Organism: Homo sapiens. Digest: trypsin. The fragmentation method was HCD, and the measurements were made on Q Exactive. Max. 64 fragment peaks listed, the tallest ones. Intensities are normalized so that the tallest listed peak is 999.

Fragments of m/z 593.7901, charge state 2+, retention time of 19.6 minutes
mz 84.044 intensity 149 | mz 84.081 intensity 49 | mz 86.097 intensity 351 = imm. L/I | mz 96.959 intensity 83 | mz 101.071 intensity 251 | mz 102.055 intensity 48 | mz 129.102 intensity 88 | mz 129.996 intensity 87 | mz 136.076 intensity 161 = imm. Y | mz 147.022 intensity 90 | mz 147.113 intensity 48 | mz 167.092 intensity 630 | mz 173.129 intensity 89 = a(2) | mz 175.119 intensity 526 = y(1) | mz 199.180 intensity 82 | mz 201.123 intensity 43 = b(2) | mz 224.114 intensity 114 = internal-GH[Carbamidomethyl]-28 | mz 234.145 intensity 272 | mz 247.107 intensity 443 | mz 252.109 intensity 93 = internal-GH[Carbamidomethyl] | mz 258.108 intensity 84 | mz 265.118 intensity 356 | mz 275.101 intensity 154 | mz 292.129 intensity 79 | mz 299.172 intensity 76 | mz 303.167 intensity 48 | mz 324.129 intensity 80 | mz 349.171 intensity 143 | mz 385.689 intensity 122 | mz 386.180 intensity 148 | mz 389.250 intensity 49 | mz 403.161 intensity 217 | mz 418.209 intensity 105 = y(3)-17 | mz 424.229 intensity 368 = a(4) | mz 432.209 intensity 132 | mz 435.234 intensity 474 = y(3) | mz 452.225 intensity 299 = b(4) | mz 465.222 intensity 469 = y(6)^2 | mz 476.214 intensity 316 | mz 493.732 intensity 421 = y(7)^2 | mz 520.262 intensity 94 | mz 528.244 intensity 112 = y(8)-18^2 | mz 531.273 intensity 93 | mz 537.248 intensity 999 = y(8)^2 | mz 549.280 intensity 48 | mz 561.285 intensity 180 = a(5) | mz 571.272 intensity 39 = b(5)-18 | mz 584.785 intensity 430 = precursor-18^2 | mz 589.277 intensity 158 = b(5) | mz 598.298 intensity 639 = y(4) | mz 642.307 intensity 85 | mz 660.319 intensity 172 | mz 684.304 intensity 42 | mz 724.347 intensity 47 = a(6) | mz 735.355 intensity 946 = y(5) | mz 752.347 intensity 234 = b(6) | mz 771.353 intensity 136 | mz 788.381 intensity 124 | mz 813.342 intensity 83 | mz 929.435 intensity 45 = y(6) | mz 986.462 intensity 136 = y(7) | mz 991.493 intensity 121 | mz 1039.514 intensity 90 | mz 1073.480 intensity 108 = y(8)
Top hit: ISGH[Carbamidomethyl]HYPYR
Estimated probability: 90%
Competing matches: none
Mods: carbamidomethylation on H4
Elemental formula: C54H75N17O14
Calculated mass: 1185.5679 Da
Bonds covered: 7 of 8
Neutral mass: 1185.566 Da
Residues the ladder does not order: P7-Y8